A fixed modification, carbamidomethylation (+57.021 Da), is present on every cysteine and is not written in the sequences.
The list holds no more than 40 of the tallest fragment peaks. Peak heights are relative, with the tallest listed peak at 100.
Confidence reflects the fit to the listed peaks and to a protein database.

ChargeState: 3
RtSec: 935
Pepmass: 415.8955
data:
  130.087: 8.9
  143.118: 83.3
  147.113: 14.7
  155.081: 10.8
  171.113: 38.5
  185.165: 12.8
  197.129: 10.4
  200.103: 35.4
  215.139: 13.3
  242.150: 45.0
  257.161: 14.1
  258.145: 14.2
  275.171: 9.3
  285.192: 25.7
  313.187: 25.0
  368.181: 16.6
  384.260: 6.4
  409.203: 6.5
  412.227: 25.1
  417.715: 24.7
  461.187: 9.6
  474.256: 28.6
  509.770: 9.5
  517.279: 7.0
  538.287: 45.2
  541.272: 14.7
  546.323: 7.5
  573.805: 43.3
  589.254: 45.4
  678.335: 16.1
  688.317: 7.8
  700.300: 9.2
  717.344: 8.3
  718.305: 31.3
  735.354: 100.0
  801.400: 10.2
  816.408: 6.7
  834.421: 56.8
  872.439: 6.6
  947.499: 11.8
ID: VAGALVGHEHQK (confident, 99%)
Molecular formula: C54H88N18O16; Explained intensity: 78%; Bond coverage: 11 of 11; From protein: Glycine zipper domain-containing protein (RvY_13337-1, A0A1D1VW31); Taxon: Ramazzottius varieornatus; Observed mass: 1244.665 Da
Annotated peaks: {"y1-NH3": 130.087, "a2": 143.118, "y1": 147.113, "b2": 171.113, "internal AGA": 200.103, "internal GAL": 242.150, "y2-H2O": 257.161, "y2-NH3": 258.145, "y2": 275.171, "internal AGAL": 313.187, "y6²⁺": 368.181, "y7-NH3²⁺": 409.203, "y3": 412.227, "y7²⁺": 417.715, "internal GHEH": 461.187, "y8²⁺": 474.256, "y9²⁺": 509.770, "y10²⁺": 538.287, "y4": 541.272, "y11²⁺": 573.805, "y5": 678.335, "y6-H2O": 717.344, "y6": 735.354, "y7-H2O": 816.408, "y7": 834.421, "y8": 947.499}

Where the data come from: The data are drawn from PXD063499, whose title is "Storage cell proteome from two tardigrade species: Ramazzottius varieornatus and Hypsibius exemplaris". Organisms in this study: Ramazzottius varieornatus and Hypsibius exemplaris. Sample conditions: material: storage cells; treatment: starved 48 h. Digestion was done with trypsin. These are HCD spectra acquired on Orbitrap Exploris 480.